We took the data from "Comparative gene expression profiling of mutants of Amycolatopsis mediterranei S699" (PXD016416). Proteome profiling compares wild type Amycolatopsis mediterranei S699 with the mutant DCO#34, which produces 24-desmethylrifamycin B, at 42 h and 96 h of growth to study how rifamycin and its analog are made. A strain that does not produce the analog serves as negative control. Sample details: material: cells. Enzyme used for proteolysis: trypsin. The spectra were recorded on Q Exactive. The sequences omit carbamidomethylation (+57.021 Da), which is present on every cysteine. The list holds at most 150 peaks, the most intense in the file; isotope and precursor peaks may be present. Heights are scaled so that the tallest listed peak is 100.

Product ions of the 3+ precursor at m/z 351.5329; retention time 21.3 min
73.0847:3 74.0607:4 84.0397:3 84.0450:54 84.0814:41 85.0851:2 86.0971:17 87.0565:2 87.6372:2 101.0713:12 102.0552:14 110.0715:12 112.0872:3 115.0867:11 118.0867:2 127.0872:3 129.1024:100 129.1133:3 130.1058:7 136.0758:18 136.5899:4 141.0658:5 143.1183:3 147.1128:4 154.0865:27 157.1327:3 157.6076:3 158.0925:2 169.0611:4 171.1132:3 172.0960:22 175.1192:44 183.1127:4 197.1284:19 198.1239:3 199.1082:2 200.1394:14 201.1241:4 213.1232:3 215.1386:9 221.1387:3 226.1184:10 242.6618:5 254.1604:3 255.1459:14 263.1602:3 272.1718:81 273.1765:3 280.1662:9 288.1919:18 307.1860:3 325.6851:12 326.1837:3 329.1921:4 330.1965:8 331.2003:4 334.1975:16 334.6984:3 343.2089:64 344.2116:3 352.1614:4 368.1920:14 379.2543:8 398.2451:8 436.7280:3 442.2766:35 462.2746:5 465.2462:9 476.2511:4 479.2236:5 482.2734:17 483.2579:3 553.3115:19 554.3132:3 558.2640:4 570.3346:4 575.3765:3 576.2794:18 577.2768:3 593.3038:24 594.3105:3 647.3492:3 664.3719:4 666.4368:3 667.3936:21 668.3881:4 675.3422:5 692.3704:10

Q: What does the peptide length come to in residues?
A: It has 10 residues.

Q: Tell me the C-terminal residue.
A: Arginine, written R.

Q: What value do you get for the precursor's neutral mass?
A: The neutral mass is 1051.577 Da, from (m/z − 1.00728) × 3.

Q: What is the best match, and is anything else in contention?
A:
#1 EGAKPQVAPR: 0.99

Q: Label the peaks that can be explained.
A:
Imm-E-18	84.05
Imm-K-17	84.08
Imm-K-17 iso1	85.09
Imm-Q	101.07
a_1	102.06
Imm-R-17	112.09
Imm-R	129.11
y_2^2	136.59
int VA-28	143.12
y_1-17	158.09
b_2-18	169.06
int VA	171.11
y_1	175.12
int PQ-28	198.12
int AK	200.14
int PQ	226.12
y_2-18	254.16
y_2-17	255.15
y_2	272.17
y_2 iso1	273.18
y_6-17^2	325.69
y_6-17^2 iso1	326.18
y_6^2	334.20
y_6^2 iso1	334.70
y_3	343.21
y_3 iso1	344.21
b_4-18	368.19
y_7^2	398.25
y_4	442.28
y_9^2	462.27
b_5-18	465.25
b_5	483.26
y_5-17	553.31
y_5-17 iso1	554.31
y_5	570.33
b_6-18	593.30
b_6-18 iso1	594.31
y_6	667.39
b_7-18	692.37

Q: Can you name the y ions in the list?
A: y1, y2, y3, y4, y5, y6, y7 and y9.

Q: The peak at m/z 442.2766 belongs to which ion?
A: Peak at m/z 442.2766, assigned y_4: the last 4 residues (VAPR), charge 1+.